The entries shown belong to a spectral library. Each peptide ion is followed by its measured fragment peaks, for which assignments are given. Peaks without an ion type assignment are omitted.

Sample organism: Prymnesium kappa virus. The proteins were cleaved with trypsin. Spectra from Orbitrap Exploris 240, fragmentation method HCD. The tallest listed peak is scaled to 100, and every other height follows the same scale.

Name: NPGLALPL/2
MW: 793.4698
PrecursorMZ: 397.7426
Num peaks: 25
155.082 8 internal PG
171.113 3 internal GL
184.108 2 a2
185.129 1 internal LA
195.075 3 b2-17
212.103 13 b2
229.155 100 y2
242.150 4 internal GLA
251.112 1 b3-18
252.098 4 b3-17
268.166 14 internal PGL
269.125 10 b3
339.203 18 internal PGLA
354.213 5 a4
364.197 1 b4-18
365.182 14 b4-17
382.208 11 b4
435.234 3 b5-18
436.219 26 b5-17
452.288 7 internal PGLAL
453.245 28 b5
538.334 6 a6
548.315 2 b6-18
549.303 17 b6-17
566.331 9 b6
Probability correct: 95%

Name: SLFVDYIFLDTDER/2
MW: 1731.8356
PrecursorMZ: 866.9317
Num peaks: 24
120.081 100 imm F
136.076 12 imm Y
173.128 66 a2
175.119 20 y1
201.123 65 b2
219.149 22 internal FV-28
233.165 5 internal LF-28
247.145 12 internal FV
251.101 7 internal DY-28
261.158 9 internal LF
279.098 8 internal DY
304.162 66 y2
330.182 5 b3-18
348.192 52 b3
362.170 28 internal FVD
392.181 9 internal DYI
520.237 29 y4
635.262 24 y5
748.344 24 y6
895.417 88 y7
1008.501 43 y8
1171.568 38 y9
1286.595 72 y10
1385.660 31 y11
Probability correct: 99%

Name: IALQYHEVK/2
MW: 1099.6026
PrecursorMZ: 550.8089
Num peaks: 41
129.102 15 y1-18
130.086 15 y1-17
147.113 27 y1
157.134 100 a2
185.129 98 b2
239.114 3 internal HE-28
242.149 20 internal LQ
246.181 18 y2
267.109 20 internal HE
298.213 8 b3
301.129 14 internal YH
313.188 11 internal ALQ
348.166 4 internal HEV-18
357.213 14 y3-18
366.176 12 internal HEV
375.223 13 y3
393.202 8 y6-18^2
393.694 12 y6-17^2
402.206 6 y6^2
405.214 3 internal LQY
412.163 5 internal YHE-18
429.189 7 internal QYH
430.173 26 internal YHE
458.749 31 y7^2
476.254 5 internal ALQY
494.268 27 y8^2
512.283 37 y4
529.243 10 internal YHEV
558.231 11 internal QYHE
675.346 68 y5
726.399 3 b6
785.394 11 y6-18
786.380 30 y6-17
803.405 49 y6
855.432 9 b7
898.485 3 y7-18
916.489 67 y7
954.512 3 b8
969.523 3 y8-18
970.504 6 y8-17
987.525 64 y8
Probability correct: 99%